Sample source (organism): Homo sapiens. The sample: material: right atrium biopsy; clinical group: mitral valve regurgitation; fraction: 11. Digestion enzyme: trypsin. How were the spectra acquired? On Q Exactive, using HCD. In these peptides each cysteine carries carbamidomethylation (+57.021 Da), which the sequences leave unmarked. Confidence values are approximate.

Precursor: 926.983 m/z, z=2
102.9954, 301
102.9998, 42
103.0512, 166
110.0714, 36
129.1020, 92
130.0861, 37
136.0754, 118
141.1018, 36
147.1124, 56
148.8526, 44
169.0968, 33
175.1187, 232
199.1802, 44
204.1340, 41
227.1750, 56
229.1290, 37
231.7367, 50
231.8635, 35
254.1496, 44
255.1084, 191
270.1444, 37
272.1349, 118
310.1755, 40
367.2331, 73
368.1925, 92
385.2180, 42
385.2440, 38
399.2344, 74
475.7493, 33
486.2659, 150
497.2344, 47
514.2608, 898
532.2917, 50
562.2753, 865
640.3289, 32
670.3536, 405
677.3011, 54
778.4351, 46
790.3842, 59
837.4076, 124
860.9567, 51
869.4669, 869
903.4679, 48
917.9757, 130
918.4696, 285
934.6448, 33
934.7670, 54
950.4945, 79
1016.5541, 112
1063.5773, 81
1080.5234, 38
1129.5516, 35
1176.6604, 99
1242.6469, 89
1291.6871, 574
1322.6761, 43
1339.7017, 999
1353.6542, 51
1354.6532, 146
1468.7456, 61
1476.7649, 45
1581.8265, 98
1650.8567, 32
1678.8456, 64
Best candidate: DRLEPPELILDANMAR (confidence 0.99)
Formula: C79H133N23O26S; Calculated monoisotopic mass: 1851.9513 Da; Matched intensity: 81%; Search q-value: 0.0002; Protein match: Titin (TTN, Q8WZ42); Residues: 18138-18153; Organism: Homo sapiens
Peak labels: 175.1187: y(1) | 199.1802: LI-CO internal | 227.1750: LI internal | 229.1290: y(2)-NH3 | 255.1084: b(2)-NH3 | 272.1349: b(2) | 368.1925: b(3)-NH3 | 385.2180: b(3) | 399.2344: RLE internal | 475.7493: b(8)^2+ | 486.2659: a(4) | 497.2344: b(4)-NH3 | 514.2608: b(4) | 532.2917: b(9)^2+ | 562.2753: y(5) | 670.3536: y(12)^2+ | 677.3011: y(6) | 790.3842: y(7) | 837.4076: b(7) | 860.9567: y(15)-NH3^2+ | 869.4669: y(15)^2+ | 903.4679: y(8) | 917.9757: parent-H2O^2+ | 918.4696: parent-NH3^2+ | 950.4945: b(8) | 1016.5541: y(9) | 1063.5773: b(9) | 1176.6604: b(10) | 1242.6469: y(11) | 1291.6871: b(11) | 1322.6761: y(12)-NH3 | 1339.7017: y(12) | 1468.7456: y(13) | 1476.7649: b(13) | 1581.8265: y(14) | 1650.8567: a(15) | 1678.8456: b(15)